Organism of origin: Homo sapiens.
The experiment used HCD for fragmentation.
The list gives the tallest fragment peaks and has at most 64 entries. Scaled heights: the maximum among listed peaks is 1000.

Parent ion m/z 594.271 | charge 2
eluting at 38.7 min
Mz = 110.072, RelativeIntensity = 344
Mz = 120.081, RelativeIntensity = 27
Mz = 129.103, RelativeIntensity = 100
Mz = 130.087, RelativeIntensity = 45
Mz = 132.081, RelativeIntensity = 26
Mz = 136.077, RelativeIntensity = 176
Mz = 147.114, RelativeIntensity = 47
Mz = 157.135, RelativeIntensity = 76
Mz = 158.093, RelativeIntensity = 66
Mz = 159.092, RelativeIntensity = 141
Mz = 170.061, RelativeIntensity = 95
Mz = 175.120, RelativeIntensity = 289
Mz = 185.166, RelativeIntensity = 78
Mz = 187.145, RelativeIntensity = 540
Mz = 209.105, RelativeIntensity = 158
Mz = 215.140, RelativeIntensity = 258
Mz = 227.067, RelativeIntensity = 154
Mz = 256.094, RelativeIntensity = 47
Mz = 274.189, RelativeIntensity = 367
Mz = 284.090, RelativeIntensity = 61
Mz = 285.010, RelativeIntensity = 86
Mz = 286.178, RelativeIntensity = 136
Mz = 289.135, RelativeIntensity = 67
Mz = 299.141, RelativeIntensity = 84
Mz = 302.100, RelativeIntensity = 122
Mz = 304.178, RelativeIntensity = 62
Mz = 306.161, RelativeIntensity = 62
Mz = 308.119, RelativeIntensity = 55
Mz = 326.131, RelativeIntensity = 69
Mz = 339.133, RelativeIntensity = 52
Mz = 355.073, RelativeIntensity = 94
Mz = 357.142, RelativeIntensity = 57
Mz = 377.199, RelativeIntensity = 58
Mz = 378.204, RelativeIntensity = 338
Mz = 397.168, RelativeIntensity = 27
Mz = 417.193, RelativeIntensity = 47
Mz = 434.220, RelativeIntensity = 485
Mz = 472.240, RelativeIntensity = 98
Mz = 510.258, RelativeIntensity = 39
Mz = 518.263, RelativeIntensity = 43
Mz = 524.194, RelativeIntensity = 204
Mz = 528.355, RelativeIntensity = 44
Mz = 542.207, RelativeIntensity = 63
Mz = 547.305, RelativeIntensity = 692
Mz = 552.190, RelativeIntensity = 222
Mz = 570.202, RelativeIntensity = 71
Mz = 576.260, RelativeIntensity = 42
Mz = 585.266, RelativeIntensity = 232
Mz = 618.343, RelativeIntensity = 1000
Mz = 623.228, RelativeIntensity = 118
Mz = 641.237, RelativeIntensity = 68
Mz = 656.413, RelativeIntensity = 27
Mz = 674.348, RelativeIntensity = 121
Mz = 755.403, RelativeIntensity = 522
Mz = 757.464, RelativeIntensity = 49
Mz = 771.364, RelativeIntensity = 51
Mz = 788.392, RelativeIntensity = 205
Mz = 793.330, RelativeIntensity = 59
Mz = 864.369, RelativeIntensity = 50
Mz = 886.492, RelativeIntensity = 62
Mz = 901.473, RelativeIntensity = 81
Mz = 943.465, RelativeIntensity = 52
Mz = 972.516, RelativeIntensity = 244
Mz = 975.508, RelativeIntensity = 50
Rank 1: EDGMHALGAMR (secure)
Chemical formula: C47H78N16O16S2; Explained intensity: 59%; Species: Homo sapiens; Measured neutral mass: 1186.527 Da
Peak labels:
Mz = 110.072, RelativeIntensity = 344, id = H immonium
Mz = 120.081, RelativeIntensity = 27, id = ?
Mz = 129.103, RelativeIntensity = 100, id = ?
Mz = 130.087, RelativeIntensity = 45, id = ?
Mz = 132.081, RelativeIntensity = 26, id = ?
Mz = 136.077, RelativeIntensity = 176, id = ?
Mz = 147.114, RelativeIntensity = 47, id = ?
Mz = 157.135, RelativeIntensity = 76, id = ?
Mz = 158.093, RelativeIntensity = 66, id = y1-NH3
Mz = 159.092, RelativeIntensity = 141, id = ?
Mz = 170.061, RelativeIntensity = 95, id = ?
Mz = 175.120, RelativeIntensity = 289, id = y1
Mz = 185.166, RelativeIntensity = 78, id = ?
Mz = 187.145, RelativeIntensity = 540, id = ?
Mz = 209.105, RelativeIntensity = 158, id = internal HA
Mz = 215.140, RelativeIntensity = 258, id = ?
Mz = 227.067, RelativeIntensity = 154, id = b2-H2O
Mz = 256.094, RelativeIntensity = 47, id = ?
Mz = 274.189, RelativeIntensity = 367, id = ?
Mz = 284.090, RelativeIntensity = 61, id = b3-H2O
Mz = 285.010, RelativeIntensity = 86, id = ?
Mz = 286.178, RelativeIntensity = 136, id = ?
Mz = 289.135, RelativeIntensity = 67, id = y2-NH3
Mz = 299.141, RelativeIntensity = 84, id = ?
Mz = 302.100, RelativeIntensity = 122, id = b3
Mz = 304.178, RelativeIntensity = 62, id = ?
Mz = 306.161, RelativeIntensity = 62, id = y2
Mz = 308.119, RelativeIntensity = 55, id = ?
Mz = 326.131, RelativeIntensity = 69, id = internal GMH
Mz = 339.133, RelativeIntensity = 52, id = ?
Mz = 355.073, RelativeIntensity = 94, id = ?
Mz = 357.142, RelativeIntensity = 57, id = ?
Mz = 377.199, RelativeIntensity = 58, id = y3
Mz = 378.204, RelativeIntensity = 338, id = y7++
Mz = 397.168, RelativeIntensity = 27, id = b8-H2O++
Mz = 417.193, RelativeIntensity = 47, id = y4-NH3
Mz = 434.220, RelativeIntensity = 485, id = y4
Mz = 472.240, RelativeIntensity = 98, id = y9++
Mz = 510.258, RelativeIntensity = 39, id = ?
Mz = 518.263, RelativeIntensity = 43, id = ?
Mz = 524.194, RelativeIntensity = 204, id = ?
Mz = 528.355, RelativeIntensity = 44, id = ?
Mz = 542.207, RelativeIntensity = 63, id = a5
Mz = 547.305, RelativeIntensity = 692, id = y5
Mz = 552.190, RelativeIntensity = 222, id = b5-H2O
Mz = 570.202, RelativeIntensity = 71, id = b5
Mz = 576.260, RelativeIntensity = 42, id = ?
Mz = 585.266, RelativeIntensity = 232, id = p-H2O++
Mz = 618.343, RelativeIntensity = 1000, id = y6
Mz = 623.228, RelativeIntensity = 118, id = b6-H2O
Mz = 641.237, RelativeIntensity = 68, id = b6
Mz = 656.413, RelativeIntensity = 27, id = ?
Mz = 674.348, RelativeIntensity = 121, id = ?
Mz = 755.403, RelativeIntensity = 522, id = y7
Mz = 757.464, RelativeIntensity = 49, id = ?
Mz = 771.364, RelativeIntensity = 51, id = ?
Mz = 788.392, RelativeIntensity = 205, id = ?
Mz = 793.330, RelativeIntensity = 59, id = b8-H2O
Mz = 864.369, RelativeIntensity = 50, id = b9-H2O
Mz = 886.492, RelativeIntensity = 62, id = ?
Mz = 901.473, RelativeIntensity = 81, id = ?
Mz = 943.465, RelativeIntensity = 52, id = y9
Mz = 972.516, RelativeIntensity = 244, id = ?
Mz = 975.508, RelativeIntensity = 50, id = ?